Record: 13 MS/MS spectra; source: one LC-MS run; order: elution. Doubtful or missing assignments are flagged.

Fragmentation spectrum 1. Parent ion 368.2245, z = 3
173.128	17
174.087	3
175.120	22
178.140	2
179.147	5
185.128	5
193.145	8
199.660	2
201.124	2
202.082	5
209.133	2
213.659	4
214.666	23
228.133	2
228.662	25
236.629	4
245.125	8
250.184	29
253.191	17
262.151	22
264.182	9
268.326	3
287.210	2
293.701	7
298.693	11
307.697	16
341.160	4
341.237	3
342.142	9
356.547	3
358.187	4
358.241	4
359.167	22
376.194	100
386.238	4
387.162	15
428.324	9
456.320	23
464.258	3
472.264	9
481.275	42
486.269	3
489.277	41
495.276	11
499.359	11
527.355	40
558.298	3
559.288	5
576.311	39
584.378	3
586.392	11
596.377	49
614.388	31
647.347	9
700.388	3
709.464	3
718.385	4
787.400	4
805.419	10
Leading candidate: LKITQKESR (prob. 30%) or something else (prob. 70%)
Fragment ions:
ion	m/z
y1	175.12
b3++	178.14
b4++	228.66
y2-NH3	245.13
y2	262.15
a4	428.32
b4	456.32
b5	584.38
y5	647.35

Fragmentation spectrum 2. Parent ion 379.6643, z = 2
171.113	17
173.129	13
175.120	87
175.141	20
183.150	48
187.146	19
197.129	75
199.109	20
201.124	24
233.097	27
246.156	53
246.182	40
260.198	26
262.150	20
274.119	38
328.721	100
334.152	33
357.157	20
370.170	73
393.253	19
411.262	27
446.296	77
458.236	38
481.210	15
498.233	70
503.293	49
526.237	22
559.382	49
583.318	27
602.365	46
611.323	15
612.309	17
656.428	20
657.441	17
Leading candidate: unassigned

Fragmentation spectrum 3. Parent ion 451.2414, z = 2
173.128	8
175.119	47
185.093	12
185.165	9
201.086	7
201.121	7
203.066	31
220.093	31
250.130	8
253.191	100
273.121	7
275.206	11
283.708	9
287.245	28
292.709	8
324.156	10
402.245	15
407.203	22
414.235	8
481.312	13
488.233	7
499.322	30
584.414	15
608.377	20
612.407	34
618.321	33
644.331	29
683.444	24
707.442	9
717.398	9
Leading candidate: (ac)-AAVTDVQR (prob. 70%) or something else (prob. 30%)
Fragment ions:
ion	m/z
y1	175.12
b2	185.09
y4-H2O++	250.13
y3	402.25
y5	618.32
y6	717.40

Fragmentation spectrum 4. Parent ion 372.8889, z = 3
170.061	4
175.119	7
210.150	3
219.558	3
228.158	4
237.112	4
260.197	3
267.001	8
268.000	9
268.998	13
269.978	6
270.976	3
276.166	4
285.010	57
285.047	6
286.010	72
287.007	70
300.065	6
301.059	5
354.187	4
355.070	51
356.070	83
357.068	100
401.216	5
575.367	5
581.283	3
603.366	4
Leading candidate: no reliable match

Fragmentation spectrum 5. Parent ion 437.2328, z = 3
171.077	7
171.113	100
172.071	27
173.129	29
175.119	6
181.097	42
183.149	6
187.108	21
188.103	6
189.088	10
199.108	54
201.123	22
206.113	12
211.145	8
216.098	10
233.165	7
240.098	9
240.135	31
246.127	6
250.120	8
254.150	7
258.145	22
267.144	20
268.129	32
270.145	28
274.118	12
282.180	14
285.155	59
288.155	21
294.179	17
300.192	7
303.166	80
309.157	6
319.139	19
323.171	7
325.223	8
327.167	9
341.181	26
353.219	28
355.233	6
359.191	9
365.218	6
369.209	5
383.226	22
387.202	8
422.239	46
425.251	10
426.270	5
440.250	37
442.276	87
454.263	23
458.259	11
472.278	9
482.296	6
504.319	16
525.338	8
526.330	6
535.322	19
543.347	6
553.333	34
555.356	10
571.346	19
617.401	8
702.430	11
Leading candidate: none found

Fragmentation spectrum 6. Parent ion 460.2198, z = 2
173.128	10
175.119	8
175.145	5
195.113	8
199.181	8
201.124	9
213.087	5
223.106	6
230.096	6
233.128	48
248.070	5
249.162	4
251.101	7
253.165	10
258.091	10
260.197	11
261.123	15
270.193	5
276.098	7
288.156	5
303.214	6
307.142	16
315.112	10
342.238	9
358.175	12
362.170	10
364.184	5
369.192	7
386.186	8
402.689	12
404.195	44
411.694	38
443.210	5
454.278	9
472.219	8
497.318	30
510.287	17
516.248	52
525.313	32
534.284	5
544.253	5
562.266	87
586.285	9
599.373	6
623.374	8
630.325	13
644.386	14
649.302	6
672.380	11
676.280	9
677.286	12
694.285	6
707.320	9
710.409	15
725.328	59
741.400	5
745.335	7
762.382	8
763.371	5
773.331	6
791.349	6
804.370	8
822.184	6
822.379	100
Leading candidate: unknown

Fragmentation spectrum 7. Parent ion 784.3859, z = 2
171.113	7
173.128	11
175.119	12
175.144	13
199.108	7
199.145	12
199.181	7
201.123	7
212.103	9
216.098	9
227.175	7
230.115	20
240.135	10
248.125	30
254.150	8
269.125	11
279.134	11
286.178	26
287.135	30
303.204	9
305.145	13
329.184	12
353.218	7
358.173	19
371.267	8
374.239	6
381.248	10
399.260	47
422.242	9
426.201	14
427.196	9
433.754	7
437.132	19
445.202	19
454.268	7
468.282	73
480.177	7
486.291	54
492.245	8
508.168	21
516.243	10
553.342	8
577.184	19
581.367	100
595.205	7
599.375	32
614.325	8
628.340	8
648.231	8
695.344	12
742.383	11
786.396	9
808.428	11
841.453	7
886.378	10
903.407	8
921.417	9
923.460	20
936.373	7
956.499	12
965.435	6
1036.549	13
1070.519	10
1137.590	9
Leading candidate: unknown

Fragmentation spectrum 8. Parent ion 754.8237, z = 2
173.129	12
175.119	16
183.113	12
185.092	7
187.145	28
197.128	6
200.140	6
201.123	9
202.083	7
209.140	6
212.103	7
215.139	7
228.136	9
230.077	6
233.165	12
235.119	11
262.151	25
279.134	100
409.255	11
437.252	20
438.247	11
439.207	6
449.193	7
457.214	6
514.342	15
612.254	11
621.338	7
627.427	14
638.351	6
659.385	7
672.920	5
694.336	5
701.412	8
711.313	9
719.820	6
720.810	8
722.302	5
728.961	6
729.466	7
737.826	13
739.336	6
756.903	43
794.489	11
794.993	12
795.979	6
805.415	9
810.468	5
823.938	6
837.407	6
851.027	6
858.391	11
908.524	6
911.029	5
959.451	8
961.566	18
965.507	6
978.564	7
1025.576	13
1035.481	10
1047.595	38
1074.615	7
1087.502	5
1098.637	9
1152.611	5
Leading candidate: unassigned

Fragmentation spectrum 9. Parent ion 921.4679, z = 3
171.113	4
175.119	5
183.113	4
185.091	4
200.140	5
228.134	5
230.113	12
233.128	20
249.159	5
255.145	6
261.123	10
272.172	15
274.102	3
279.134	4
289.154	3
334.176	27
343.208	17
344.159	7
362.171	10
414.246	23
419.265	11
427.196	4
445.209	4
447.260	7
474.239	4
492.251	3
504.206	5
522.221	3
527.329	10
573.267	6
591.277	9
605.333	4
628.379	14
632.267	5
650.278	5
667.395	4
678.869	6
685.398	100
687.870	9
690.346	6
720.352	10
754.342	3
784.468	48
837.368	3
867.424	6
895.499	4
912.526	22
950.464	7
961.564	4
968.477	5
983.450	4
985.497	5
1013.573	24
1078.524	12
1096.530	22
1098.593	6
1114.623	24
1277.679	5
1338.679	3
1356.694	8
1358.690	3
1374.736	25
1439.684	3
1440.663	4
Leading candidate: unknown

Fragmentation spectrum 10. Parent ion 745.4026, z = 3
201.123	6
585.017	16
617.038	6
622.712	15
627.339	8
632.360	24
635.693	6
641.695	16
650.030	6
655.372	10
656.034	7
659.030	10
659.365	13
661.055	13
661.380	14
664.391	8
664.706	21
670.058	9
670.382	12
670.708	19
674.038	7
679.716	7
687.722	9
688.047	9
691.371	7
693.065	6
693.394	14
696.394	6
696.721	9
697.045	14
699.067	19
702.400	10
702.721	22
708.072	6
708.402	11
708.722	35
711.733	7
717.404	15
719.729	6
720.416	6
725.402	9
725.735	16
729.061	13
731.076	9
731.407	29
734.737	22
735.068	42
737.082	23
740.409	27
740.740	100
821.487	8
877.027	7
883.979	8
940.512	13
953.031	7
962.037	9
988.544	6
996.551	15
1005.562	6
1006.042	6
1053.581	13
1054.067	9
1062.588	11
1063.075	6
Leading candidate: MGLVDQLVDPLGPGLKPAEER (prob. 60%) or something else (prob. 40%)
Fragment ions:
ion	m/z
y12++	632.36
y9	996.55
y10	1053.58

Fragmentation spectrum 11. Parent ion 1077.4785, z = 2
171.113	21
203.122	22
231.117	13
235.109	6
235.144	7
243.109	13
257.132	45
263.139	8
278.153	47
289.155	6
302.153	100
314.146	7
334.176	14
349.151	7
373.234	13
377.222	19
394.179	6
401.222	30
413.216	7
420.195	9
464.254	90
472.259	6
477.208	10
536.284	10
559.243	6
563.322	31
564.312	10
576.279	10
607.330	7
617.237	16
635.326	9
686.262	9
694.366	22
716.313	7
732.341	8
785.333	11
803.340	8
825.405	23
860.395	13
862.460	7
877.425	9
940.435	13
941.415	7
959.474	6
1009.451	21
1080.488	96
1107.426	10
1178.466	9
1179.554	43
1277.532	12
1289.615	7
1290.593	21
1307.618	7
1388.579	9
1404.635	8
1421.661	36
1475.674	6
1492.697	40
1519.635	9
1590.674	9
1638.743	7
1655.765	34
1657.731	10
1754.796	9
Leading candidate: GLMVYANQVAS(ph)DMMVSVMK (prob. 99%)
Fragment ions:
ion	m/z
b2	171.11
int(MV-CO)	203.12
int(MV)	231.12
int(YA)	235.11
int(VY-CO)	235.14
int(NQ)	243.11
int(VY)	263.14
y2	278.15
b3	302.15
int(ANQ)	314.15
int(VYA)	334.18
int(YAN)	349.15
y3	377.22
int(MVY)	394.18
b4	401.22
int(ANQV)	413.22
y4	464.25
int(YANQ)	477.21
y5	563.32
a6	607.33
b6	635.33
y6	694.37
b7-NH3	732.34
y7	825.41
b8-NH3	860.40
b8	877.43
y8	940.44
b9-NH3	959.47
y9-H3PO4	1009.45
y10-H3PO4	1080.49
y9	1107.43
y10	1178.47
y11-H3PO4	1179.55
y11	1277.53
y12-H3PO4	1307.62
y13-H3PO4	1421.66
y14-H3PO4	1492.70
y13	1519.64
y14	1590.67
y15-H3PO4	1655.77

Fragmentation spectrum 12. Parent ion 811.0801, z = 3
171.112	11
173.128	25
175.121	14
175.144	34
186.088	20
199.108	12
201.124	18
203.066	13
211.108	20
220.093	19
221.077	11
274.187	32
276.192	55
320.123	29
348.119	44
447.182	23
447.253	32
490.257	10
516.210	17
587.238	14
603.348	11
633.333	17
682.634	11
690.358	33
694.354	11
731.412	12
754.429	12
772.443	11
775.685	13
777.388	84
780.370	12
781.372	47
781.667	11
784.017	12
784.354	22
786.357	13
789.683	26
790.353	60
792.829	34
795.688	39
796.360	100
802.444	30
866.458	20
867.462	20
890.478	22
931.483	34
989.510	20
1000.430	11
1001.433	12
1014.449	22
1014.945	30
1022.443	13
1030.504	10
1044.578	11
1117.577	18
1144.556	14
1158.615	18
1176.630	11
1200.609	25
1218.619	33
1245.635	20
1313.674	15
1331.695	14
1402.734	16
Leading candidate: no reliable match

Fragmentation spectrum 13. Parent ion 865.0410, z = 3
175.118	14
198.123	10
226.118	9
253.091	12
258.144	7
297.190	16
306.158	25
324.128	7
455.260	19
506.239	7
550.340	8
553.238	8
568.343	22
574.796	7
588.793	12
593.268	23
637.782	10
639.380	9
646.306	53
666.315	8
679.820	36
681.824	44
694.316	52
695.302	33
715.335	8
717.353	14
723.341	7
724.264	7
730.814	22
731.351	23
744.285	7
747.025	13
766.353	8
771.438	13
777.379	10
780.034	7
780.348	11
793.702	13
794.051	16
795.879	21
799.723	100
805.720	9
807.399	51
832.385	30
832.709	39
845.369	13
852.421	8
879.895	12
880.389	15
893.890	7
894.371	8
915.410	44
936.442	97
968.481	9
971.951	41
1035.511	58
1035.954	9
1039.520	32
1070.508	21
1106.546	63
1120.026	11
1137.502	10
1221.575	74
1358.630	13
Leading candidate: SAVS(ph)KIAS(ph)EMAHDAVELTSAEMR (prob. 90%) or S(ph)AVSKIAS(ph)EMAHDAVELTSAEMR (prob. 10%)
The doubt is over which residue is modified.
Fragment ions (first sequence):
ion	m/z
y1	175.12
int(HD)	253.09
b3	258.14
y2	306.16
int(AHD)	324.13
b5-H3PO4	455.26
y4	506.24
b5	553.24
b6-H3PO4	568.34
y5	593.27
b12-H3PO4++	637.78
b7-H3PO4	639.38
b6	666.32
y12++	679.82
y6	694.32
y13++	715.34
b14-H3PO4++	730.81
b13++	744.29
b15-H3PO4++	780.35
y7	807.40
p-H3PO4+++	832.39
y16-H3PO4++	879.90
y16-H3PO4++ isotope	880.39
y17-H3PO4++	915.41
y8	936.44
y18-H3PO4++	971.95
y9	1035.51
y10	1106.55
b11-H3PO4	1137.50
y11	1221.58
y12	1358.63

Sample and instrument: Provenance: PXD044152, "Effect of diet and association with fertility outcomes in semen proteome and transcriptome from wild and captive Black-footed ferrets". The origin of the sample is Mustela nigripes. Experimental condition: material: semen (pooled by diet group); method: C18 nanoLC 60 min, Orbitrap Exploris 480, data-dependent acquisition. Digestion: trypsin.